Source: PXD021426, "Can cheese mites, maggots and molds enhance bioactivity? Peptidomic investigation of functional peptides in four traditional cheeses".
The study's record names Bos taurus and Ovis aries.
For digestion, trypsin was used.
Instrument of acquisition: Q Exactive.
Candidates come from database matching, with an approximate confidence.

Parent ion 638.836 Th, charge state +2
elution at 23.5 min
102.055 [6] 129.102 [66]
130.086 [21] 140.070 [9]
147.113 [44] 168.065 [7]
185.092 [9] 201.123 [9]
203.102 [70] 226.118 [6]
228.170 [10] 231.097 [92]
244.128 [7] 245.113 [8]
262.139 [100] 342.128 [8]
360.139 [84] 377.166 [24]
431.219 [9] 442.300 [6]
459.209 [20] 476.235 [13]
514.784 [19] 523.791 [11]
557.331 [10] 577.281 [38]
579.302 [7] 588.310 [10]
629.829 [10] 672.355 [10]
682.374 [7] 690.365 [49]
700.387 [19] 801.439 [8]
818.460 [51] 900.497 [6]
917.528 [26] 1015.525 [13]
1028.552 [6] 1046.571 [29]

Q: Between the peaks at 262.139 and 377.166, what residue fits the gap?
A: Difference 115.027, in line with aspartate (D) (residue mass 115.027).

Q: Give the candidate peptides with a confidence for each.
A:
  TEEVKITVDDK	very high, 99%

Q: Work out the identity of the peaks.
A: 102.055 is immonium E | 129.102 is y1-H2O+ | 130.086 is y1-NH3+ | 147.113 is y1+ | 201.123 is int TV | 203.102 is a2+ | 228.170 is int VK | 231.097 is b2+ | 244.128 is y2-H2O+ | 245.113 is y2-NH3+ | 262.139 is y2+ | 342.128 is b3-H2O+ | 360.139 is b3+ | 377.166 is y3+ | 442.300 is int VKIT | 459.209 is b4+ | 476.235 is y4+ | 514.784 is y9-H2O++ | 523.791 is y9++ | 577.281 is y5+ | 579.302 is y10-H2O++ | 588.310 is y10++ | 629.829 is prec-H2O++ | 672.355 is y6-H2O+ | 682.374 is b6-H2O+ | 690.365 is y6+ | 700.387 is b6+ | 801.439 is b7+ | 818.460 is y7+ | 900.497 is b8+ | 917.528 is y8+ | 1015.525 is b9+ | 1028.552 is y9-H2O+ | 1046.571 is y9+

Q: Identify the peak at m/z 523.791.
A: The identity of the m/z 523.791 peak is y9++: the last 9 residues (EVKITVDDK), charge 2+.

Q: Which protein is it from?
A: Alpha-S2-casein (CSN1S2, P02663, Bos taurus), residues 81 to 91.

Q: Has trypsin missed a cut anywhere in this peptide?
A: 1 in total, after K5.